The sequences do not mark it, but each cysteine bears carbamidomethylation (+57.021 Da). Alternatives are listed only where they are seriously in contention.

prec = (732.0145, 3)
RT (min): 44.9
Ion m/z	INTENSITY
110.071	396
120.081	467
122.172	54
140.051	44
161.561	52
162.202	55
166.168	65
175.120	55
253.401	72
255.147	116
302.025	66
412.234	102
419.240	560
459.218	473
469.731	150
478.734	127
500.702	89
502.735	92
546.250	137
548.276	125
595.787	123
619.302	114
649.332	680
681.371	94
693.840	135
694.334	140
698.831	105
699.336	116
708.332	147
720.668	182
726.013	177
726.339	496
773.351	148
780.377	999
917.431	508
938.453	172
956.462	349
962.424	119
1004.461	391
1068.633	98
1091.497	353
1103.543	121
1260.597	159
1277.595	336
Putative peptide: PGTRPTAMGSFSSHMTEFPR [99%]
Chemical formula: C94H144N28O29S2
Theoretical neutral mass: 2193.0095 Da
Precursor mass error: +5.5 ppm
Cleavages seen: 12 of 19
Protein's organism: Homo sapiens
Order not fixed by the main ion series: P1-R4, T6-A7, M8-S10, F18-P19
Fragment matches: 780.38 is y6, 649.33 is y5, 419.24 is y3, 917.43 is y7, 726.34 is parent-NH3^3+, 459.22 is y7^2+, 120.08 is imm. F, 110.07 is imm. H, 1004.46 is y8, 1091.50 is y9, 956.46 is b10, 1277.60 is b13, 726.01 is parent-H2O^3+, 938.45 is b10-H2O, 469.73 is b10-H2O^2+, 773.35 is b15^2+, 546.25 is y9^2+, 478.73 is b10^2+, 548.28 is y4, 595.79 is b12^2+, 1103.54 is b11, 255.15 is b5^2+, 699.34 is b14-H2O^2+ isotope, 698.83 is b14-H2O^2+, 412.23 is b4, 681.37 is b7, 502.74 is y8^2+, 175.12 is y1

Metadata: The sample is from Homo sapiens. Precursor fragmentation: HCD.